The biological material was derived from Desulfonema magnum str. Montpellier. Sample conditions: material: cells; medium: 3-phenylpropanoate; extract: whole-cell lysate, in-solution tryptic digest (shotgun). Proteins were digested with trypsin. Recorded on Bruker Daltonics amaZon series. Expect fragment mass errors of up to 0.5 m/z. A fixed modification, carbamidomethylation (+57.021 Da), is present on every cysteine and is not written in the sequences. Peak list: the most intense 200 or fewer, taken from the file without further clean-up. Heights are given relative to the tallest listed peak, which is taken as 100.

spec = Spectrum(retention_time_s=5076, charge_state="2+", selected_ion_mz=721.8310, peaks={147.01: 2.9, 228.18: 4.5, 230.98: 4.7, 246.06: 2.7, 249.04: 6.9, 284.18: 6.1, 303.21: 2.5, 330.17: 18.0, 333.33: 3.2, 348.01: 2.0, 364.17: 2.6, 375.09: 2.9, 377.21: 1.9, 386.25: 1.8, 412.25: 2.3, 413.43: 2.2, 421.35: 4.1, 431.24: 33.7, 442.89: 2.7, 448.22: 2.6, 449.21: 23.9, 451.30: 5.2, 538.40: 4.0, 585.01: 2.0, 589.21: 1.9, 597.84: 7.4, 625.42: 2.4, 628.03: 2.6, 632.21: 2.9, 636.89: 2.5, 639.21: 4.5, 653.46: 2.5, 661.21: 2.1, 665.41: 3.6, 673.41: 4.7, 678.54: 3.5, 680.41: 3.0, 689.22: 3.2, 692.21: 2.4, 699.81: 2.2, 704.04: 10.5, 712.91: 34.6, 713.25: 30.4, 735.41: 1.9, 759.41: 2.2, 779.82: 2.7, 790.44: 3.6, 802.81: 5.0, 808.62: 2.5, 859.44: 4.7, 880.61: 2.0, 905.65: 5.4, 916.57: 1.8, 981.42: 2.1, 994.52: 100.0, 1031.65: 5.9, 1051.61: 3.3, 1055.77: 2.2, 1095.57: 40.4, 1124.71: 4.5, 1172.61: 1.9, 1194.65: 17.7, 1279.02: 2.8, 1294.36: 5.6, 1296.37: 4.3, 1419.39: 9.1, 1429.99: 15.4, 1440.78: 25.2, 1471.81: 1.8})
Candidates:
* FTVTPDEDYEVK - 0.99
Modifications: none | Calculated monoisotopic mass: 1441.6613 Da | Precursor mass error: -9.6 ppm | Bond coverage: 8 of 11 | Organism: Desulfonema magnum | Observed mass: 1441.647 Da | Peptide ends: one end was not made by the enzyme | Stretches of unproven order: F1-T2, P5-D6, Y9-E10
Fragment annotation: 994.52 -> y8; 1095.57 -> y9; 712.91 -> prec-H2O(2+); 431.24 -> b4-H2O; 449.21 -> b4; 330.17 -> b3-H2O; 1194.65 -> y10; 597.84 -> y10(2+); 249.04 -> b2; 905.65 -> b8; 228.18 -> y2-H2O; 421.35 -> a4; 538.40 -> y4; 790.44 -> b7; 147.01 -> y1; 246.06 -> y2; 653.46 -> y5; 661.21 -> b6